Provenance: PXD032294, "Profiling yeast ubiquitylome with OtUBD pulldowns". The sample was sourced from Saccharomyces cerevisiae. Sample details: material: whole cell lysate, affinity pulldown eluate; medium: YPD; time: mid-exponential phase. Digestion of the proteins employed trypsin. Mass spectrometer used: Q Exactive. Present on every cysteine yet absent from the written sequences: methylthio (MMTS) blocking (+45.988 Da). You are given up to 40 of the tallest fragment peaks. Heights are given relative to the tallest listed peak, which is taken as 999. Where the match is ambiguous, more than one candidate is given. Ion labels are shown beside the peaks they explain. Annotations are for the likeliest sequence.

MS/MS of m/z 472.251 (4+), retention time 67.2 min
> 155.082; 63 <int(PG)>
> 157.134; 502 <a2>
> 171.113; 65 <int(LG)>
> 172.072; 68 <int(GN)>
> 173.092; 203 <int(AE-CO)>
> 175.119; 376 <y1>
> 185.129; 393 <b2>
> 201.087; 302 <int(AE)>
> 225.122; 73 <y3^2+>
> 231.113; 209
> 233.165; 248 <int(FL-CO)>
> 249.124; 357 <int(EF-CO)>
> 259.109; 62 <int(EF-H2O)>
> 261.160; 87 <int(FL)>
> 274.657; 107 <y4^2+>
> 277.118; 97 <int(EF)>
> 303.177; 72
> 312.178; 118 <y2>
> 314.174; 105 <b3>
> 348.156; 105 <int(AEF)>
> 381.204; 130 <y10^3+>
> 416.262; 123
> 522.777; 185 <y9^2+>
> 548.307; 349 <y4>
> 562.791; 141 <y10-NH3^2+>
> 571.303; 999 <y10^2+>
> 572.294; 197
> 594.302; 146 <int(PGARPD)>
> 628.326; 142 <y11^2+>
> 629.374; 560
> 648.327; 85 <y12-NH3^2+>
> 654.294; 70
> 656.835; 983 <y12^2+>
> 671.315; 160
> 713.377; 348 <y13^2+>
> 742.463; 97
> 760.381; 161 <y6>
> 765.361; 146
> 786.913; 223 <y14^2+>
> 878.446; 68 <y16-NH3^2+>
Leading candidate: IAEFLGNPGARPDVHHR
Assignment confidence: almost certain, 99%
PTMs: none
Calculated monoisotopic mass: 1884.9707 Da
Source protein: Low-affinity Fe(2+) transport protein (FET4, P40988)
Location: 4-20
Species: Saccharomyces cerevisiae
Neutral mass: 1884.975 Da